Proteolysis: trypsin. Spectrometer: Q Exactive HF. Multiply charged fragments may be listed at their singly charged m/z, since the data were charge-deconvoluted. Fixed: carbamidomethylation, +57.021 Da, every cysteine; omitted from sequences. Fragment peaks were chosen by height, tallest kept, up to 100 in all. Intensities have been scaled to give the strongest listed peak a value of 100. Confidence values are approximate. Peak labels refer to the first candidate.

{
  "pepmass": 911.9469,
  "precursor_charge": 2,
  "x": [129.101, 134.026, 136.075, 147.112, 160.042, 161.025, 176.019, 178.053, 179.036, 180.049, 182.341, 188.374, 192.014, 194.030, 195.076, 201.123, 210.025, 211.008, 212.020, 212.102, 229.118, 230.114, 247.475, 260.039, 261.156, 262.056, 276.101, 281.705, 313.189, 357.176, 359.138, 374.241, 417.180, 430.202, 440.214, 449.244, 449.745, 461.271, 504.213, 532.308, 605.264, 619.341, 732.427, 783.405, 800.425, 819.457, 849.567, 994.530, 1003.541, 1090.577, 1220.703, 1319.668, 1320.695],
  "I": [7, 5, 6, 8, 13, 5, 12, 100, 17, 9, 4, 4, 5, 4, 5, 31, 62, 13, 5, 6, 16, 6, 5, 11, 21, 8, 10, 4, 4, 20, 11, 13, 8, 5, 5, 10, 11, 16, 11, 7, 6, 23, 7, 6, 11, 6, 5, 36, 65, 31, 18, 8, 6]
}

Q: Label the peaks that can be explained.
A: y1 +K 147.112, y3 +GG 261.156, y4 +L 374.241, y5 +S 461.271, y6 +A 532.308, y7 +S 619.341, y8 +L 732.427, y9 +S 819.457, y11 +PS 1003.541, y12 +S 1090.577, y14 +TQ 1319.668, b2 +DI 229.118, b3 +Q 357.176, b4 +M[Oxidation] 504.213, b5 +T 605.264, y1-H2O 129.101, b4-CH4SO 440.214, a2 201.123

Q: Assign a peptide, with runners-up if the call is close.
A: DIQM[Oxidation]TQSPSSLSASLGGK (secure)

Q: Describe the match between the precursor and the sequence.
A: The deviation from the calculated m/z of 911.9462 is +0.8 ppm.